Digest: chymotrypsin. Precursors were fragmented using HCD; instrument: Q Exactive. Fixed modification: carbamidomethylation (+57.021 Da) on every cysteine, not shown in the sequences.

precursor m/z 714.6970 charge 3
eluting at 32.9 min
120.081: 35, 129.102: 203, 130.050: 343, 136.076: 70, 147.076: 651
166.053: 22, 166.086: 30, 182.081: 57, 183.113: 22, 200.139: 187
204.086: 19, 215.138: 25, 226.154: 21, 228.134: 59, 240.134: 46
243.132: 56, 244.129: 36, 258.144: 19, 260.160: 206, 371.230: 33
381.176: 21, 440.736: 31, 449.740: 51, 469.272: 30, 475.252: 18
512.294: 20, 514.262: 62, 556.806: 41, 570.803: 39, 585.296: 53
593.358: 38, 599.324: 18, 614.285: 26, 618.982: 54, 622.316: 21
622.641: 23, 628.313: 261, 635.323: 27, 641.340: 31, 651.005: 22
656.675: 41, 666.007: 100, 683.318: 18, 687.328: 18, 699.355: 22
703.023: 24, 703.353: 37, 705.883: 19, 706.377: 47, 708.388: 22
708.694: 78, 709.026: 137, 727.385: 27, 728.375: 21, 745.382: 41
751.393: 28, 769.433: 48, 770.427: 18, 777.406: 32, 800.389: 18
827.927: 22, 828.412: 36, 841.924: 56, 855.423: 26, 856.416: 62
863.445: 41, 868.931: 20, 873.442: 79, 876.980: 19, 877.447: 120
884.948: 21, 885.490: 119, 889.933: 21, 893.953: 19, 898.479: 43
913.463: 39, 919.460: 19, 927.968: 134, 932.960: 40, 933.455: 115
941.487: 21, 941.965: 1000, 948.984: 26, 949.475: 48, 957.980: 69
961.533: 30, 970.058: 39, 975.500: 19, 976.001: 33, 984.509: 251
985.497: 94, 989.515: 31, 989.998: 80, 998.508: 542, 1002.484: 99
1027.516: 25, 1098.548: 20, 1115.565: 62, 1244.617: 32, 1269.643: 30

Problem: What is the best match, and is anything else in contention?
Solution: NIQREKEELEQREAELQ (confidence 0.99)

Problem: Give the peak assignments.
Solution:
130.050,y1-NH3
147.076,y1
200.139,a2
228.134,b2
240.134,internal EK-H2O
243.132,y2-NH3
258.144,internal EK
260.160,y2
440.736,b7-H2O^2+
449.740,b7^2+
512.294,b4
514.262,b8^2+
570.803,b9^2+
635.323,b10^2+
641.340,b5
687.328,y11^2+
699.355,b11^2+
708.694,prec-H2O^3+
709.026,prec-NH3^3+
745.382,y6
769.433,b6
777.406,b12^2+
841.924,b13^2+
855.423,y7-H2O
856.416,y7-NH3
868.931,b14-NH3^2+
873.442,y7
877.447,b14^2+
884.948,y14-H2O^2+
893.953,y14^2+
898.479,b7
932.960,b15-H2O^2+
933.455,b15-NH3^2+
941.965,b15^2+
948.984,y15-H2O^2+
949.475,y15-NH3^2+
957.980,y15^2+
989.998,b16-NH3^2+
998.508,b16^2+
1002.484,y8
1027.516,b8
1098.548,y9-NH3
1115.565,y9
1244.617,y10
1269.643,b10